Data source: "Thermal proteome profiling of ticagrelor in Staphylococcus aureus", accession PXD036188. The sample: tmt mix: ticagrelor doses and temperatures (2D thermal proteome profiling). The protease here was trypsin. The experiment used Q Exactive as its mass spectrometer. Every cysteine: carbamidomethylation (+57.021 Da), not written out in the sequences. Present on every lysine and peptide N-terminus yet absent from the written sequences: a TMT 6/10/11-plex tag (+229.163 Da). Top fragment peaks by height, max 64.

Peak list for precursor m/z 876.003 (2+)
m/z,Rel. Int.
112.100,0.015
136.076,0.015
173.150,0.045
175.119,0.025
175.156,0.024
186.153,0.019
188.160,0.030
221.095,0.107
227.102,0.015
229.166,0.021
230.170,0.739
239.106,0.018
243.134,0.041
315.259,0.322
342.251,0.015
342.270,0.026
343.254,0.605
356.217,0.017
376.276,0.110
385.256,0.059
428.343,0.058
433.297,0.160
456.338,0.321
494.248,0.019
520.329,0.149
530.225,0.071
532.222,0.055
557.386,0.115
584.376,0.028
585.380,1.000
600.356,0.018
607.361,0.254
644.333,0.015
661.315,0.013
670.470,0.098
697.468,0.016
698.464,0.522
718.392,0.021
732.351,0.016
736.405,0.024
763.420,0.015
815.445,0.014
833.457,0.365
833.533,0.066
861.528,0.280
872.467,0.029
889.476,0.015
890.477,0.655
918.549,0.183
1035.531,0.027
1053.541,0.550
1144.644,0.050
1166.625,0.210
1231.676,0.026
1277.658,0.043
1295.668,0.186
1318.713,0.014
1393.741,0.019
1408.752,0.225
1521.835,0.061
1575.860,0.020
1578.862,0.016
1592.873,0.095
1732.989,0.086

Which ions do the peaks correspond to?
{"y1": 376.276, "y2": 433.297, "y3": 520.329, "y4": 607.361, "y5": 736.405, "y6": 833.457, "y7": 890.477, "y8": 1053.541, "y9": 1166.625, "y10": 1295.668, "y11": 1408.752, "b1": 343.254, "b2": 456.338, "b3": 585.380, "b4": 698.464, "b5": 861.528, "b6": 918.549, "b8": 1144.644, "b9": 1231.676, "b10": 1318.713, "y5-H2O": 718.392, "y6-H2O": 815.445, "y7-H2O": 872.467, "y8-H2O": 1035.531, "y10-H2O": 1277.658, "a1": 315.259, "a2": 428.343, "a3": 557.386, "a4": 670.470, "a5": 833.533, "PE internal": 227.102, "IE internal": 243.134, "IEI internal": 356.217, "immonium Y": 136.076, "tag ion": 230.170}

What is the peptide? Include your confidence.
{"IIEIYGPESSGK": 0.99}

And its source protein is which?
Protein RecA (recA, P68845), residues 60 to 71; it is shared, with other genes numbering 1.

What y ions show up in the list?
y1, y2, y3, y4, y5, y6, y7, y8, y9, y10 and y11.

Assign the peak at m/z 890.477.
The peak at m/z 890.477 belongs to y7, i.e. the last 7 residues (GPESSGK), charge 1+.